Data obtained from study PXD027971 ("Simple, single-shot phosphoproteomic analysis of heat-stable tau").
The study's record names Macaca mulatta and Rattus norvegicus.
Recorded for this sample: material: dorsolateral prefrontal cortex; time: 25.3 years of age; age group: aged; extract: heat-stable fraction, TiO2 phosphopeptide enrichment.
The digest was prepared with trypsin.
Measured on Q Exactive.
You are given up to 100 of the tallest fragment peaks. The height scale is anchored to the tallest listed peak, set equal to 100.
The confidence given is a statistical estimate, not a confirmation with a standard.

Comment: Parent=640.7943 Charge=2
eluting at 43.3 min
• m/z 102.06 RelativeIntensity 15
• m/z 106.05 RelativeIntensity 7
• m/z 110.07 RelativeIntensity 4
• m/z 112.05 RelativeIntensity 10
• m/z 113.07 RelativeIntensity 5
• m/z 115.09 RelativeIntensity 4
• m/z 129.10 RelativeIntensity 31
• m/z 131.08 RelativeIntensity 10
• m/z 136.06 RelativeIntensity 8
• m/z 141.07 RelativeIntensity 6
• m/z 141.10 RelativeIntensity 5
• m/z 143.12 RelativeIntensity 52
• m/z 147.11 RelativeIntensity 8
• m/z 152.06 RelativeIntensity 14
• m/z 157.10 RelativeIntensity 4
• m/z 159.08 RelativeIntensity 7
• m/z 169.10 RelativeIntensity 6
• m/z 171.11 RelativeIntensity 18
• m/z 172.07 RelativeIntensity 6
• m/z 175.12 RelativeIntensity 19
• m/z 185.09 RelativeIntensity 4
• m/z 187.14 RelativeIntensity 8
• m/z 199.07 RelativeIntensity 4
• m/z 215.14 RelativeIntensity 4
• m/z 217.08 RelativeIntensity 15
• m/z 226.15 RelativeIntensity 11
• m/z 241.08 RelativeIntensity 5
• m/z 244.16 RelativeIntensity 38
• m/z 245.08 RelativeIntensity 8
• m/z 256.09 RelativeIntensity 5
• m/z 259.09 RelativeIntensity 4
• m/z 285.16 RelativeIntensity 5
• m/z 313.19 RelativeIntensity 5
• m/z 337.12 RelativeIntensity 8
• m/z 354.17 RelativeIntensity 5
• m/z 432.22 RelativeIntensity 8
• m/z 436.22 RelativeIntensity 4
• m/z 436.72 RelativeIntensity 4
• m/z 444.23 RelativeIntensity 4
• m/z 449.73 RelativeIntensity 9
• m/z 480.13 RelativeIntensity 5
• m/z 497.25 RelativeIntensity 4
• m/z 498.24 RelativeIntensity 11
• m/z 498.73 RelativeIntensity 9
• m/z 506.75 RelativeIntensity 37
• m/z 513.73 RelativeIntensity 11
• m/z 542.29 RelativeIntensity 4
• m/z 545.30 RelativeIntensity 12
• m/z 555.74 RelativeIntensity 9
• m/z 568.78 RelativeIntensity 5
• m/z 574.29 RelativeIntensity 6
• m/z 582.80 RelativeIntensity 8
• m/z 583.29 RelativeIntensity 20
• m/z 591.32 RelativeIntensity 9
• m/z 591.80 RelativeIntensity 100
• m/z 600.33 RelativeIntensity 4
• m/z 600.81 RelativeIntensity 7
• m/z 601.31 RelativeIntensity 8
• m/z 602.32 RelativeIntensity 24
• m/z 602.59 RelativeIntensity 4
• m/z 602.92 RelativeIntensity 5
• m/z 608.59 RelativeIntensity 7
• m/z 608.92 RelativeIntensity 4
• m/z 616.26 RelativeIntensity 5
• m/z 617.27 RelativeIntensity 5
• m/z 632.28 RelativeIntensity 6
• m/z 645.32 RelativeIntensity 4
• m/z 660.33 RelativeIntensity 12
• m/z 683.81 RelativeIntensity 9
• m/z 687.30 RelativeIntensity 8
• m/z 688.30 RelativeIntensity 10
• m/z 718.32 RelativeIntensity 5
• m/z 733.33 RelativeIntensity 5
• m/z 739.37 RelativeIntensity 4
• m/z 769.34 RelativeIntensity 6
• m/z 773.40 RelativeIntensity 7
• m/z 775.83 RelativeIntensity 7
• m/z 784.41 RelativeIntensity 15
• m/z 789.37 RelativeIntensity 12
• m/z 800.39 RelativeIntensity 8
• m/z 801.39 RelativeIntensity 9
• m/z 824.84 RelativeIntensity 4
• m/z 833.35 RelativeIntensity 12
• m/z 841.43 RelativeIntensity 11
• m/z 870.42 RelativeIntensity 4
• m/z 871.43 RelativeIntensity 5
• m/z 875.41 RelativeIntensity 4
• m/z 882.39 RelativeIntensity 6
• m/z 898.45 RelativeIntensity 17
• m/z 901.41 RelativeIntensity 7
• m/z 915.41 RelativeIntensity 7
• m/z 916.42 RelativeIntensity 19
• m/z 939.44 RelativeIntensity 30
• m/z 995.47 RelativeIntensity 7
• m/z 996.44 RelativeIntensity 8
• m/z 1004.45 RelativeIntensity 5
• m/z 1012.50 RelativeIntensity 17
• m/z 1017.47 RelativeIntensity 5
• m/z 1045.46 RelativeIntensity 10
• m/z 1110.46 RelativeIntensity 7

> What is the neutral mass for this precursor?
Applying (m/z − 1.00728) × 2 yields 1279.574 Da.

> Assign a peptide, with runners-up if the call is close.
GINGGPSRMS[Phospho]PK, probability 99%

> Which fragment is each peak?
y1 +K	147.11
y2 +P	244.16
y7	882.39
y9 +GG	996.44
y10 +N	1110.46
y10++	555.74
b2 +GI	171.11
b3 +N	285.16
b9	870.42
y1-H2O	129.10
y2-H2O	226.15
y3-H3PO4	313.19
y4-H3PO4	444.23
y5-H3PO4	600.33
y7-H3PO4	784.41
y8-H3PO4	841.43
y9-H3PO4	898.45
y9-H3PO4++	449.73
y10-H3PO4	1012.50
y10-H3PO4++	506.75
b10-H3PO4	939.44
a2	143.12
p-H3PO4++	591.80
p-NH3++	632.28
PS-CO internal	157.10
NG internal	172.07
PS internal	185.09

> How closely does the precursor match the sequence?
The mass error is -0.3 ppm, as the calculated m/z is 640.7945.

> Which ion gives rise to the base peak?
The peak at m/z 591.80 is assigned to p-H3PO4++, which represents the whole peptide after loss of phosphoric acid.

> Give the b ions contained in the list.
b2, b3 and b9.